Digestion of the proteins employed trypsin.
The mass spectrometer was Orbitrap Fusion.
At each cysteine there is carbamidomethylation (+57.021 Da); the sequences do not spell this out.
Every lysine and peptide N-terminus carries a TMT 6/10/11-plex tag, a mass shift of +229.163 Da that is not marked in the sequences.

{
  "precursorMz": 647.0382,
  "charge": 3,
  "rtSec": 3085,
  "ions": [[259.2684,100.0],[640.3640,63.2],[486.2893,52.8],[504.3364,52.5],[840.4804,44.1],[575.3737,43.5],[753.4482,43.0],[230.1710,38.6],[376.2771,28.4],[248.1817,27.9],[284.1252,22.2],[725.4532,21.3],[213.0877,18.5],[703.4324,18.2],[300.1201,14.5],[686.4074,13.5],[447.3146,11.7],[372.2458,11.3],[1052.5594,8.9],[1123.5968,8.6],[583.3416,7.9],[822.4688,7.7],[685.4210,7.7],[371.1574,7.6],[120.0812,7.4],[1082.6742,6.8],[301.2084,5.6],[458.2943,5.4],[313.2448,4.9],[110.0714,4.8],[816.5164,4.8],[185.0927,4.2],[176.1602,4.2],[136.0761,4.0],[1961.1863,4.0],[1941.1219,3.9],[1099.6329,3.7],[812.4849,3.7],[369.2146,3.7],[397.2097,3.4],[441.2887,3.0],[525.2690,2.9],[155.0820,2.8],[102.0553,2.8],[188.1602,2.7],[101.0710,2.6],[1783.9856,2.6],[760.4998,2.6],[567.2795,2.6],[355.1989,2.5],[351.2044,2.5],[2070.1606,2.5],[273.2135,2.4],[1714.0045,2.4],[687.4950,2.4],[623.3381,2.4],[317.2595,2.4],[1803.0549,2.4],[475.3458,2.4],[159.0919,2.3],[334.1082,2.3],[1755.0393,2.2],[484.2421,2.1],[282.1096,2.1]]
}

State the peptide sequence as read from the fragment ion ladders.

Precursor m/z 647.0382 at 3+ works out to 1938.093 Da neutral mass.

From a start of water plus a proton (19.018), the y ions read from the C-terminal end:
y1 376.2771: +357.2593 = K(+229.16)
y2 447.3146: +71.0375 = A
y3 504.3364: +57.0218 = G
y4 575.3737: +71.0373 = A
y5 703.4324: +128.0587 = Q
y6 816.5164: +113.0840 = L/I
y? 1099.6329: +283.1165 = possibly P + W
Whole peptide (MH+) minus the last y ion: 839.47 = a stretch of undetermined residues

The b ions, taken from the N-terminus, build up from a proton (1.007):
b1 301.2084: +300.2011 = A with the terminal +229.16
b2 372.2458: +71.0374 = A
b3 486.2893: +114.0435 = N
b4 583.3416: +97.0523 = P
b5 640.3640: +57.0224 = G
b6 753.4482: +113.0842 = L/I
b7 840.4804: +87.0322 = S
b9 1052.5594: +212.0790 = possibly D + P
b10 1123.5968: +71.0374 = A

These singly charged ions give only part of the sequence: AANPGLS[212.0790 Da]ALQAGAK. Read L as L or I.

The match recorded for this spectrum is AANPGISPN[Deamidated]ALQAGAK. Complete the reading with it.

212.0790 = PN[Deamidated] (calculated 212.080)
Peptide mass: 1938.094 Da (calculated).

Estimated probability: 98%
Interpreted peaks:
376.2771 → y1
447.3146 → y2
504.3364 → y3
575.3737 → y4
703.4324 → y5
816.5164 → y6
1099.6329 → y9
301.2084 → b1
372.2458 → b2
486.2893 → b3
583.3416 → b4
640.3640 → b5
753.4482 → b6
840.4804 → b7
1052.5594 → b9
1123.5968 → b10
686.4074 → y5-NH3
623.3381 → b5-NH3
822.4688 → b7-H2O
273.2135 → a1
458.2943 → a3
725.4532 → a6
812.4849 → a7
155.0820 → PG internal
185.0927 → SP internal
213.0877 → PN[Deamidated] internal
282.1096 → SPN[Deamidated]-H2O internal
284.1252 → PN[Deamidated]A internal
300.1201 → SPN[Deamidated] internal
355.1989 → PGIS internal
371.1574 → SPN[Deamidated]A internal
397.2097 → PN[Deamidated]AL internal
525.2690 → PN[Deamidated]ALQ internal
567.2795 → PGISPN[Deamidated] internal
101.0710 → imm. Q
230.1710 → tag ion